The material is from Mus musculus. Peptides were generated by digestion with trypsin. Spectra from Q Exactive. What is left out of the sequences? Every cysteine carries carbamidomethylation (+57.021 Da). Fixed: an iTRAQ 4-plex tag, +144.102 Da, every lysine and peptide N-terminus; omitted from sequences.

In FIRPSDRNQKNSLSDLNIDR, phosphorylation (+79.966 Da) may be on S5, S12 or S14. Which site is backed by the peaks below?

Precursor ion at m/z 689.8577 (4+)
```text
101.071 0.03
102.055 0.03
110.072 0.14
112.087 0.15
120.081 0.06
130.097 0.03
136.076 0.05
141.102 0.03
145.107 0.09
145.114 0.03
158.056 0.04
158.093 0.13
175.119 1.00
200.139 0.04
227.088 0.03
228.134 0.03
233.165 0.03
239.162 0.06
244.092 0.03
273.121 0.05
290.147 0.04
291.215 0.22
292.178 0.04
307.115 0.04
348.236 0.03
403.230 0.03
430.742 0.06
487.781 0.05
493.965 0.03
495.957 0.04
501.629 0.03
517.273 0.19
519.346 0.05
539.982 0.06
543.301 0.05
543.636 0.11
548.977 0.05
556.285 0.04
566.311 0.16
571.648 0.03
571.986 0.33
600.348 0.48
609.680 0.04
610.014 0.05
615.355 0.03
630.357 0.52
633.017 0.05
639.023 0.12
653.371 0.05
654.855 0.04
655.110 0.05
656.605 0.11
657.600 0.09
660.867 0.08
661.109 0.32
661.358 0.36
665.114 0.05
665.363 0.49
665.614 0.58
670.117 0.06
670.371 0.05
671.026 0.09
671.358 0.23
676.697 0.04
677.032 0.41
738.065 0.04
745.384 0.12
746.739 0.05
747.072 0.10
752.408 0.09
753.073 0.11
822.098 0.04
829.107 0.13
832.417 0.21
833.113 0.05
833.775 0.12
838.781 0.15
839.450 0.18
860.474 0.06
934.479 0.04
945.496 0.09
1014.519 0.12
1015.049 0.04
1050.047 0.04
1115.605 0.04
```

The observation of y7 at 832.417 and y8 at 945.496 is consistent with S12 and inconsistent with S14. ion(s): b6++ at 430.742, b11+++ at 548.977 and b6 at 860.474 | fits: S12 | does not fit: S5. It sits on S12: FIRPSDRNQKNS(ph)LSDLNIDR.

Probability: 99%
Interpreted peaks: 101.071 (Imm-Q) | 112.087 (Imm-R-NH3) | 120.081 (Imm-F) | 158.093 (y1-NH3) | 175.119 (y1) | 273.121 (y2-NH3) | 290.147 (y2) | 292.178 (b1) | 403.230 (y3) | 430.742 (b6++) | 517.273 (y4) | 548.977 (b11+++) | 630.357 (y5) | 665.363 (parent-H3PO4++++) | 665.614 (parent-H3PO4++++ iso1) | 745.384 (y6) | 832.417 (y7) | 860.474 (b6) | 945.496 (y8) | 1014.519 (y9-H3PO4) | 1015.049 (b15-H3PO4++)